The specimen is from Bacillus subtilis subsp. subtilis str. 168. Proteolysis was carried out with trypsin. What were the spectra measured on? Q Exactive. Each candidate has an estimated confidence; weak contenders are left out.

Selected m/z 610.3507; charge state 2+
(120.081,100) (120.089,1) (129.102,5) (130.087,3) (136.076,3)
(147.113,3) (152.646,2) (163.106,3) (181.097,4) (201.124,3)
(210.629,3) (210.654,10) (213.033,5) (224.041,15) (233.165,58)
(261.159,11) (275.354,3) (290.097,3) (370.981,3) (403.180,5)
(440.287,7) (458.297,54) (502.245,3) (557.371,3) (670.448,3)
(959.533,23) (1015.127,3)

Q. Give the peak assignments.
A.
ion	m/z
y1+	147.113
y4+	458.297
y6+	670.448
y9+	959.533
b2+	261.159
y1-H2O+	129.102
y1-NH3+	130.087
y4-H2O+	440.287
a2+	233.165
internal-LS	201.124
internal-SSD	290.097
internal-LSSD	403.180
Imm-F	120.081

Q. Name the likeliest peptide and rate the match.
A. FLSSDIVPTLK (0.99)

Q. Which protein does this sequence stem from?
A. DNA topoisomerase 3 (topB, P96583), residues 317 to 327.

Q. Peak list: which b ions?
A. b2.

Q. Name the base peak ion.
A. That's Imm-F at m/z 120.081, in other words the immonium ion of phenylalanine.